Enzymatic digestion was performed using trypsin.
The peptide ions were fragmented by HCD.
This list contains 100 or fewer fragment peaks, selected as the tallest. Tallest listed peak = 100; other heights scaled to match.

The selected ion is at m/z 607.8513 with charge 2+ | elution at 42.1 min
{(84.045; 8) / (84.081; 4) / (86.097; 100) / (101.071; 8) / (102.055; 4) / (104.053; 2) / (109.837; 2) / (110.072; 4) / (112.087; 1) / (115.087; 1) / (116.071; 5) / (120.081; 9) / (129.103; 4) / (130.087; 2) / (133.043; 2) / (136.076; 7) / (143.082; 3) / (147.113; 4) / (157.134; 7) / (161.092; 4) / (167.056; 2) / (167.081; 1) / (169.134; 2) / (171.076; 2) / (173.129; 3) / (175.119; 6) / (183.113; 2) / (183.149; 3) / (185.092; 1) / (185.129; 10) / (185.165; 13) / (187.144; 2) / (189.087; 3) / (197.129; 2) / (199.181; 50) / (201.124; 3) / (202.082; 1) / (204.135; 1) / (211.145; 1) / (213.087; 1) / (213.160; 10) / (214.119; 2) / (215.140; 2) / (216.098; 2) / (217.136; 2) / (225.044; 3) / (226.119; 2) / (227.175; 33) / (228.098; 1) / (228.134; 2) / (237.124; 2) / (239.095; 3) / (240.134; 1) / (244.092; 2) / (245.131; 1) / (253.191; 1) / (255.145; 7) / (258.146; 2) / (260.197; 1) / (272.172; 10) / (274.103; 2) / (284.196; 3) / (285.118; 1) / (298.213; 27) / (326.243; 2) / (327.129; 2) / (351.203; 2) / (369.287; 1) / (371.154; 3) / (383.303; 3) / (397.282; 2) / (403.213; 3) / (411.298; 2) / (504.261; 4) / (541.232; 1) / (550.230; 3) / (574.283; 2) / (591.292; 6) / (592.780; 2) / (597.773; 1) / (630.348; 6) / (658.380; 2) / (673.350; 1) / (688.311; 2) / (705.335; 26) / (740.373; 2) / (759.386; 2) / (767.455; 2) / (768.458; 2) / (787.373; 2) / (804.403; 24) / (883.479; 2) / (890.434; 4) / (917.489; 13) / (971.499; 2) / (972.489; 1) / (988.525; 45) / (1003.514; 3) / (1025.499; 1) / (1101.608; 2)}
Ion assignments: 175.12 -> y1, 272.17 -> y2, 403.21 -> y3, 504.26 -> y4, 591.29 -> y5, 705.34 -> y6, 804.40 -> y7, 917.49 -> y8, 988.53 -> y9, 1101.61 -> y10, 227.18 -> b2, 298.21 -> b3, 411.30 -> b4, 255.15 -> y2-NH3, 688.31 -> y6-NH3, 787.37 -> y7-NH3, 971.50 -> y9-NH3, 199.18 -> a2, 383.30 -> a4, 157.13 -> IA-CO internal, 161.09 -> ST-CO internal, 171.08 -> ST-H2O internal, 185.13 -> IA internal, 185.17 -> LV-CO internal, 189.09 -> ST internal, 202.08 -> NS internal, 213.16 -> LV internal, 214.12 -> VN internal, 284.20 -> ALV internal, 397.28 -> IALV internal, 86.10 -> immonium L/I, 104.05 -> immonium M, 112.09 -> immonium R-NH3
Candidate sequences:
* IIALVNSTMPR (99%)
Formula: C53H95N15O15S
Calculated mass: 1213.6853 Da
Error: +2.3 ppm
Matched intensity: 72%
Cleavages seen: 10 of 10
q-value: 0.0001
Neutral mass: 1213.688 Da
Residues whose order the peaks leave open: none